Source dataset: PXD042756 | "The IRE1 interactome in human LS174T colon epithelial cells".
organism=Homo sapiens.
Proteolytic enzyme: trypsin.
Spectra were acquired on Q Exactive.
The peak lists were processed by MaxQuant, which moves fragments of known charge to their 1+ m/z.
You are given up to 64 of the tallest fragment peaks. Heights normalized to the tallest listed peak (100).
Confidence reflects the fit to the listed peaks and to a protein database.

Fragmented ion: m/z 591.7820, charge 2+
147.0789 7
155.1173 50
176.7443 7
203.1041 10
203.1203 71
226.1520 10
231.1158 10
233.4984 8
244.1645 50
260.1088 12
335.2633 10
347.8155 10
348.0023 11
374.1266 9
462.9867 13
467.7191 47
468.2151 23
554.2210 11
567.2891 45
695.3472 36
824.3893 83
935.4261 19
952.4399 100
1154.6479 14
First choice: VMQEQGT[Formyl]HPK
Estimated confidence: 85%
Could also be: none in contention
Chemical formula: C49H79N15O17S
Calculated mass: 1181.5499 Da
Mass error: -0.4 ppm
Backbone bonds with an ion: 5 of 9
From protein: Myosin-9 (MYH9, P35579)
Location: 546-555
Organism: Homo sapiens
Neutral mass: 1181.549 Da
Residues the ladder does not order: V1-M2, G6-H8, P9-K10
Peaks accounted for: y2 +PK 244.1645, y5 +GT[Formyl]H 567.2891, y6 +Q 695.3472, y7 +E 824.3893, y8 +Q 952.4399, b2 +VM 231.1158, y8-NH3 935.4261, y8-H2O^2 467.7191, y8-NH3^2 468.2151, a2 203.1203